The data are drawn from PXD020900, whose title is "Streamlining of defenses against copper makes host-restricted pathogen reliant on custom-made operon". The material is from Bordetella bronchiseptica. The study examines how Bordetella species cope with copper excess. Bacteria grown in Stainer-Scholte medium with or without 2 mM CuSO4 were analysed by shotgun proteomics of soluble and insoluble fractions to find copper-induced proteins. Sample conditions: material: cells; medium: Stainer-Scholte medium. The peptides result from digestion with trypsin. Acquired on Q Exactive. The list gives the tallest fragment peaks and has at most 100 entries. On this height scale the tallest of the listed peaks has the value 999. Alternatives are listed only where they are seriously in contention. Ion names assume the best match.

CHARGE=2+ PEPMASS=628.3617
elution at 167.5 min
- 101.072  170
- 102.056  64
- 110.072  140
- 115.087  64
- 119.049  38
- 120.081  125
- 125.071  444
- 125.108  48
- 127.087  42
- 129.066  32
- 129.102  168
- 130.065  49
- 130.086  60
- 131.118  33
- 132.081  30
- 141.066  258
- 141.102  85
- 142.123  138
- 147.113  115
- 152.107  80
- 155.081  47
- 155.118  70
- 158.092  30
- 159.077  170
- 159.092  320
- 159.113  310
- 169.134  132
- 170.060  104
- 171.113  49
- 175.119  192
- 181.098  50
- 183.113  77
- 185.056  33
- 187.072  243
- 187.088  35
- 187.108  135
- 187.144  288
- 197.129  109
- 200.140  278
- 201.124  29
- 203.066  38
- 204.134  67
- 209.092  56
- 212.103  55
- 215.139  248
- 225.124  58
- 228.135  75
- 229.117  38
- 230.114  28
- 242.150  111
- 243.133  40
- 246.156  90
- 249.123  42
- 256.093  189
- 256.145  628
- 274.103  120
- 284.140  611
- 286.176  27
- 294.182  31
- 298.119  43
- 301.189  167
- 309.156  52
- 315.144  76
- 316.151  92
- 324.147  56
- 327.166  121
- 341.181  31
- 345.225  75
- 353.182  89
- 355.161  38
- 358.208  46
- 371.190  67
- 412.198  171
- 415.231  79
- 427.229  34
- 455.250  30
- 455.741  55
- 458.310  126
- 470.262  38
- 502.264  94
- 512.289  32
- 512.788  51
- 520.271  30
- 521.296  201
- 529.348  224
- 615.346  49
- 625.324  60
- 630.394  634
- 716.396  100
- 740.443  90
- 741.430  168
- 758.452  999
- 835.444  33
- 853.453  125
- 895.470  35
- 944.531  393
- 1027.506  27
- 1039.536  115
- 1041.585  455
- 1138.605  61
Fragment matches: 175.119 -> y(1) +R, 246.156 -> y(2) +A, 345.225 -> y(3) +V, 458.310 -> y(4) +L, 529.348 -> y(5) +A, 630.394 -> y(6) +T, 758.452 -> y(7) +Q, 944.531 -> y(8) +W, 1041.585 -> y(9) +P, 521.296 -> y(9) 2+, 215.139 -> b(2) +LT, 158.092 -> y(1)-NH3, 740.443 -> y(7)-H2O, 741.430 -> y(7)-NH3, 512.289 -> y(9)-H2O 2+, 512.788 -> y(9)-NH3 2+, 197.129 -> b(2)-H2O, 294.182 -> b(3)-H2O, 187.144 -> a(2), 286.176 -> internal TAL, 412.198 -> internal PWQ, 101.072 -> imm(Q), 159.092 -> imm(W)
Possible peptides:
* LTPWQTALVAR, probability 99%
Mods: none
Chemical formula: C58H94N16O15
Monoisotopic mass: 1254.7085 Da
Precursor error: +0.3 ppm
Matched intensity: 40%
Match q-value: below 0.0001
Species: Bordetella bronchiseptica
Neutral mass: 1254.709 Da
Order taken from the database: L1-T2